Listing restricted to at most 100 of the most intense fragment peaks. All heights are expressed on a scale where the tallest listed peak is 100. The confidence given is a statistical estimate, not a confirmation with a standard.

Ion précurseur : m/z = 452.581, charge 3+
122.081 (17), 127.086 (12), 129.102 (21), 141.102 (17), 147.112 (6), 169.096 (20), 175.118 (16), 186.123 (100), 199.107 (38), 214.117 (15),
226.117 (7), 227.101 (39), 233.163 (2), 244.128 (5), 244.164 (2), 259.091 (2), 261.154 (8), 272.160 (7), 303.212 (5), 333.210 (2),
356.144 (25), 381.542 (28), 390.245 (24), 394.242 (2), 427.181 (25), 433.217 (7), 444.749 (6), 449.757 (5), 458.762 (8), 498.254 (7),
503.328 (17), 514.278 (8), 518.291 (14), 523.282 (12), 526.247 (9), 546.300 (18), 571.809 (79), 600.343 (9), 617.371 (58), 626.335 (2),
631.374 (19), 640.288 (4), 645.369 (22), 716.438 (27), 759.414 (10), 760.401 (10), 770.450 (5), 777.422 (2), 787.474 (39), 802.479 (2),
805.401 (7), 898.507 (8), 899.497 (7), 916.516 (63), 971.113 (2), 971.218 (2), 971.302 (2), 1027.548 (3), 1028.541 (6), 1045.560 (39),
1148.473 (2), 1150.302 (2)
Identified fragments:
186.123: a2
571.809: y10^2+
916.516: y8
617.371: y5
787.474: y7
1045.560: y9
227.101: int PE
199.107: int PE-CO
381.542: y10^3+
716.438: y6
427.181: int PEEA
356.144: int PEE
390.245: y3
503.328: y4
175.118: y1
214.117: b2
523.282: y9^2+
526.247: int PEEAV
600.343: y5-NH3
514.278: y9-H2O^2+
898.507: y8-H2O
458.762: y8^2+
899.497: y8-NH3
1028.541: y9-NH3
449.757: y8-H2O^2+
303.212: y2
770.450: y7-NH3
640.288: b6
1027.548: y9-H2O
259.091: int EE
394.242: y7^2+
Putative IDs:
#1 NVPEEAVNLSKR, probability 99%
Mods: none
Molecular formula: C57H98N18O20
Calculated monoisotopic mass: 1354.7205 Da
Explained intensity: 73%
Bonds covered: 10 of 11
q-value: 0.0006
Organism: Spironucleus salmonicida
Order not shown by the fragments: N1-V2

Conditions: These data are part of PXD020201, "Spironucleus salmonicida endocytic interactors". The sample was sourced from Spironucleus salmonicida. Proteolytic enzyme: trypsin. Acquisition instrument: Orbitrap Fusion Lumos.